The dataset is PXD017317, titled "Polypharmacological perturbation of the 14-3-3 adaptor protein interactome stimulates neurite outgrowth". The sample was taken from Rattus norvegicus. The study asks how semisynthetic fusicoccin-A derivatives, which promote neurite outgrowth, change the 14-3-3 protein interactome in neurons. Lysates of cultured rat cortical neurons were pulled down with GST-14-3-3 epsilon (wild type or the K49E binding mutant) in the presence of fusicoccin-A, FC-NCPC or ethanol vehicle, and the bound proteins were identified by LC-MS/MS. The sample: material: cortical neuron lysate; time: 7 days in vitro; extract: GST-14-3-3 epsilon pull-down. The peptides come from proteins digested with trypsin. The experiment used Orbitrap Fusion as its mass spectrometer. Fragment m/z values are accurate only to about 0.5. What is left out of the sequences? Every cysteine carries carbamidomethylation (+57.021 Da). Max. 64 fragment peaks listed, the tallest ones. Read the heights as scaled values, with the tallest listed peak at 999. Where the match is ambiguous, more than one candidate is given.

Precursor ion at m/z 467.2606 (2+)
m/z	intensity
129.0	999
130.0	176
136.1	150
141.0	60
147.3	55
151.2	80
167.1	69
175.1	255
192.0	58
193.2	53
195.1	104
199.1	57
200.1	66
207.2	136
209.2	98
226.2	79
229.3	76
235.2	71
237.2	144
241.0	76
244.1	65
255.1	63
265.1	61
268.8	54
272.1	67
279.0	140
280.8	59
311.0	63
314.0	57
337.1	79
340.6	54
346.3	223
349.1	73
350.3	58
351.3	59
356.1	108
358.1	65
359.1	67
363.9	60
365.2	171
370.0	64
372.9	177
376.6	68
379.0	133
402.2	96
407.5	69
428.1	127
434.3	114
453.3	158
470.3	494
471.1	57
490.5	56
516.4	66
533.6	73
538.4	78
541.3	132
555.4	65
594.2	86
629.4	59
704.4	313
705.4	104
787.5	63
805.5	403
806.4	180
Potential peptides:
1. KTYAPPTR | 99%
Formula: C42H68N12O12
Bonds covered: 5 of 7
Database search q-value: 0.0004
Stretches of unproven order: P5-T7
Peak assignments:
129.0	999	?
130.0	176	?
136.1	150	imm. Y
141.0	60	?
147.3	55	?
151.2	80	?
167.1	69	?
175.1	255	y1
192.0	58	?
193.2	53	?
195.1	104	?
199.1	57	?
200.1	66	?
207.2	136	?
209.2	98	?
226.2	79	?
229.3	76	?
235.2	71	?
237.2	144	?
241.0	76	?
244.1	65	?
255.1	63	?
265.1	61	?
268.8	54	?
272.1	67	?
279.0	140	?
280.8	59	?
311.0	63	?
314.0	57	?
337.1	79	?
340.6	54	?
346.3	223	?
349.1	73	?
350.3	58	?
351.3	59	?
356.1	108	y3-NH3
358.1	65	?
359.1	67	?
363.9	60	?
365.2	171	a3
370.0	64	?
372.9	177	?
376.6	68	?
379.0	133	?
402.2	96	?
407.5	69	?
428.1	127	?
434.3	114	?
453.3	158	y4-NH3
470.3	494	y4
471.1	57	y4+i
490.5	56	?
516.4	66	?
533.6	73	?
538.4	78	?
541.3	132	y5
555.4	65	?
594.2	86	?
629.4	59	?
704.4	313	y6
705.4	104	y6+i
787.5	63	y7-H2O
805.5	403	y7
806.4	180	y7+i